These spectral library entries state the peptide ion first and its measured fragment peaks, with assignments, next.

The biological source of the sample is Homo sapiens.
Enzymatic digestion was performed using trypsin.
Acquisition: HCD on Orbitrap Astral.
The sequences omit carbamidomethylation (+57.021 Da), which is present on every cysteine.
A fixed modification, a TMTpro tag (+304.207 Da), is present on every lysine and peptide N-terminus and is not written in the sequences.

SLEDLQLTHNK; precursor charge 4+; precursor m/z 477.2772
    peak(1166.981, 531)
    peak(952.460, 536)
    peak(916.552, 657) y5
    peak(873.462, 461)
    peak(872.471, 424)
    peak(840.831, 434)
    peak(803.470, 1422) y4
    peak(766.167, 621)
    peak(749.399, 7016) b4
    peak(731.386, 667) b4-H2O
    peak(702.422, 1069) y3
    peak(694.080, 403)
    peak(683.714, 387)
    peak(679.371, 487)
    peak(636.860, 1925) y8^2+
    peak(634.371, 2115) b3
    peak(617.037, 432)
    peak(612.059, 510)
    peak(598.347, 369)
    peak(579.348, 1701) y7^2+
    peak(565.363, 4279) y2
    peak(548.340, 671) y2-NH3
    peak(523.823, 401)
    peak(522.810, 1333) y6^2+
    peak(514.296, 4143) y6-NH3^2+
    peak(513.801, 1752) y6-H2O^2+
    peak(505.330, 5668) b2
    peak(504.799, 589)
    peak(504.333, 700)
    peak(487.320, 769) b2-H2O
    peak(458.777, 857) y5^2+
    peak(458.280, 506)
    peak(451.318, 3076) y1
    peak(450.317, 399)
    peak(450.264, 394) y5-NH3^2+
    peak(434.257, 428)
    peak(402.236, 3083) y4^2+
    peak(394.224, 382)
    peak(393.239, 565) y4-H2O^2+
    peak(392.245, 9999) b1
    peak(388.289, 509)
    peak(380.224, 386)
    peak(374.235, 1492)
    peak(371.212, 464)
    peak(364.249, 526) a1
    peak(351.713, 4592) y3^2+
    peak(351.213, 399)
    peak(343.202, 428) y3-NH3^2+
    peak(340.148, 829)
    peak(339.164, 493)
    peak(305.214, 779) tag ion
    peak(253.092, 462)
    peak(252.108, 407) int. HN
    peak(245.076, 384) int. ED
    peak(242.150, 1035) int. LQ
    peak(239.112, 876) int. TH
    peak(230.169, 713)
    peak(229.117, 956) int. DL
    peak(214.154, 499) int. LQ-CO
    peak(211.119, 372) int. TH-CO
    peak(201.124, 1139) int. DL-CO
    peak(197.127, 441)
    peak(196.144, 732)
    peak(110.071, 1869) immonium H
Assignment confidence: 99%

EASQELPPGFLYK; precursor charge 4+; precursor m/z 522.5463
    peak(1353.254, 1286)
    peak(1062.202, 938)
    peak(962.508, 7636) b6
    peak(944.503, 1099) b6-H2O
    peak(934.514, 1074) a6
    peak(931.555, 869) y5
    peak(923.007, 610)
    peak(891.158, 703)
    peak(861.547, 1074)
    peak(849.427, 6450) b5
    peak(848.425, 564)
    peak(827.939, 1138)
    peak(821.429, 1371) a5
    peak(800.428, 570)
    peak(767.930, 779)
    peak(737.392, 1016)
    peak(726.418, 546)
    peak(720.383, 3286) b4
    peak(714.286, 541)
    peak(700.414, 861)
    peak(647.355, 977)
    peak(640.942, 1501)
    peak(614.382, 7382) y2
    peak(613.380, 1037)
    peak(598.384, 724)
    peak(592.324, 3259) b3
    peak(591.299, 1587)
    peak(574.316, 2229) b3-H2O
    peak(563.388, 900)
    peak(563.334, 9296) y7^2+
    peak(518.044, 573) prec-H2O^4+
    peak(514.806, 1506) y6^2+
    peak(512.287, 3235) int. PPGFL
    peak(505.295, 3171) b2
    peak(489.615, 575)
    peak(484.297, 977)
    peak(477.300, 640) a2
    peak(451.320, 9999) y1
    peak(434.255, 4218) b1
    peak(433.259, 576)
    peak(425.230, 853)
    peak(419.299, 636)
    peak(418.300, 547)
    peak(417.212, 714)
    peak(399.200, 5068) int. PPGF
    peak(388.288, 809)
    peak(387.238, 891)
    peak(371.207, 4636)
    peak(352.183, 602)
    peak(351.688, 703)
    peak(307.695, 2240) y2^2+
    peak(305.213, 1295) tag ion
    peak(302.149, 1666) int. PGF
    peak(287.661, 942)
    peak(274.153, 1369)
    peak(252.133, 4841) int. PPG
    peak(241.083, 1238)
    peak(233.180, 1279)
    peak(230.170, 1055)
    peak(198.087, 557)
    peak(155.081, 1805) int. PG
    peak(136.075, 9013) immonium Y
    peak(120.080, 4926) immonium F
    peak(119.049, 748)
Assignment confidence: 99%

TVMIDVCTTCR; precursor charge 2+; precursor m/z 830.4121
    peak(1505.693, 2305)
    peak(1503.720, 2948)
    peak(1474.755, 2283)
    peak(1437.760, 2479)
    peak(1260.669, 1219)
    peak(1254.570, 2250) y10
    peak(1222.547, 2281)
    peak(1169.723, 1680)
    peak(1125.715, 1254)
    peak(1027.029, 1744)
    peak(963.566, 1888) b6
    peak(926.547, 1268)
    peak(868.485, 1508)
    peak(864.477, 1373) b5
    peak(822.693, 3825)
    peak(822.439, 2355)
    peak(822.227, 4492)
    peak(811.421, 4819)
    peak(801.462, 1653)
    peak(796.345, 9999) y6
    peak(765.508, 1534)
    peak(749.453, 2594) b4
    peak(743.470, 1297)
    peak(713.418, 2660)
    peak(700.849, 3293)
    peak(673.289, 1271)
    peak(670.425, 7231)
    peak(666.990, 1835)
    peak(666.407, 1237)
    peak(652.875, 1221)
    peak(646.728, 1231)
    peak(636.680, 2432)
    peak(634.900, 7096)
    peak(633.326, 2378)
    peak(632.340, 1660)
    peak(620.898, 1299)
    peak(609.671, 2068)
    peak(598.359, 2687)
    peak(585.370, 2484)
    peak(571.368, 1226)
    peak(536.259, 1775)
    peak(535.367, 1271)
    peak(533.786, 1929)
    peak(522.260, 2215)
    peak(505.334, 2164) b2
    peak(475.238, 1357)
    peak(474.261, 1280)
    peak(469.752, 2425)
    peak(469.100, 1308)
    peak(456.185, 1305) y7^2+
    peak(451.318, 2020)
    peak(440.775, 1285)
    peak(433.271, 1339)
    peak(406.264, 1334) b1
    peak(337.116, 1521)
    peak(328.096, 1692)
    peak(323.223, 1906)
    peak(305.213, 1622) tag ion
    peak(230.169, 3638)
    peak(227.103, 1276)
    peak(226.082, 2984)
    peak(136.076, 2714)
    peak(120.080, 1290)
    peak(112.086, 1704) immonium R-NH3
Assignment confidence: 99%

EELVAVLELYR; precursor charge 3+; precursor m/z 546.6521
    peak(1213.839, 705)
    peak(1175.725, 1288)
    peak(1093.545, 518)
    peak(957.527, 875)
    peak(946.749, 1190)
    peak(944.716, 1470)
    peak(932.735, 1394)
    peak(927.546, 619) b6-H2O
    peak(863.497, 2656) y7
    peak(856.448, 598)
    peak(847.460, 788)
    peak(846.490, 4751) b5
    peak(833.498, 421)
    peak(792.457, 2453) y6
    peak(778.502, 401)
    peak(775.450, 4235) b4
    peak(747.459, 486) a4
    peak(737.769, 929)
    peak(693.391, 6977) y5
    peak(676.380, 9999) b3
    peak(648.383, 323) a3
    peak(615.865, 635)
    peak(613.166, 333)
    peak(611.236, 451)
    peak(580.306, 3276) y4
    peak(572.756, 330)
    peak(563.298, 5161) b2
    peak(562.299, 1366) y4-H2O
    peak(551.279, 350)
    peak(534.322, 612)
    peak(531.382, 345)
    peak(524.298, 680)
    peak(518.362, 467)
    peak(486.682, 333)
    peak(475.319, 837)
    peak(473.275, 503) y8-NH3^2+
    peak(461.306, 809)
    peak(451.317, 669)
    peak(451.264, 1943) y3
    peak(434.257, 1409) b1
    peak(433.274, 1297)
    peak(423.753, 559)
    peak(418.301, 445)
    peak(413.236, 415) int. ELVA
    peak(400.744, 330)
    peak(388.230, 838)
    peak(362.125, 423)
    peak(356.216, 329) int. LEL
    peak(338.184, 1601) y2
    peak(321.155, 579) y2-NH3
    peak(284.194, 843) int. LVA
    peak(277.154, 432) int. LY
    peak(243.134, 849) int. EL
    peak(215.138, 1155) int. EL-CO
    peak(213.159, 1284) int. LV
    peak(213.071, 345)
    peak(175.120, 1949) y1
    peak(171.113, 655) int. VA
    peak(158.092, 710) y1-NH3
    peak(143.117, 824) int. VA-CO
    peak(136.076, 829) immonium Y
    peak(120.081, 959)
    peak(115.086, 709)
    peak(114.101, 445)
Assignment confidence: 99%

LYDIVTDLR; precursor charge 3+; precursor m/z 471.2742
    peak(1013.199, 1875)
    peak(991.995, 6249)
    peak(963.992, 1149)
    peak(909.068, 4655)
    peak(809.479, 2746)
    peak(791.472, 1107)
    peak(776.411, 939)
    peak(766.391, 860)
    peak(754.375, 3571)
    peak(750.467, 878)
    peak(728.733, 3078)
    peak(723.487, 1870)
    peak(696.387, 9999) b3
    peak(679.344, 1699)
    peak(671.333, 1100)
    peak(640.763, 6054)
    peak(627.332, 2193)
    peak(617.779, 4082)
    peak(614.391, 717)
    peak(603.343, 7499) y5
    peak(600.345, 1181)
    peak(597.324, 809)
    peak(594.247, 1175)
    peak(581.359, 770) b2
    peak(577.247, 1435)
    peak(567.321, 1476)
    peak(561.843, 807)
    peak(556.327, 1061)
    peak(553.367, 1554) a2
    peak(542.287, 1606)
    peak(490.298, 1433)
    peak(439.252, 924)
    peak(434.273, 1705)
    peak(421.216, 850)
    peak(418.298, 6108) b1
    peak(390.301, 1988) a1
    peak(364.196, 640)
    peak(346.173, 1202)
    peak(326.182, 1626)
    peak(305.211, 3332) tag ion
    peak(288.201, 9379) y2
    peak(280.264, 629)
    peak(279.094, 1105)
    peak(271.176, 897) y2-NH3
    peak(265.013, 1076)
    peak(253.165, 831)
    peak(251.101, 854)
    peak(249.125, 927)
    peak(237.125, 890)
    peak(230.116, 884)
    peak(225.161, 1351)
    peak(214.118, 996)
    peak(207.113, 1100)
    peak(200.138, 1316)
    peak(175.118, 1584) y1
    peak(169.097, 1087)
    peak(167.106, 1360)
    peak(155.070, 818)
    peak(144.123, 2005)
    peak(136.075, 5185) immonium Y
    peak(121.086, 1012)
    peak(120.080, 1814)
    peak(115.087, 724)
    peak(110.071, 1132)
Assignment confidence: 98%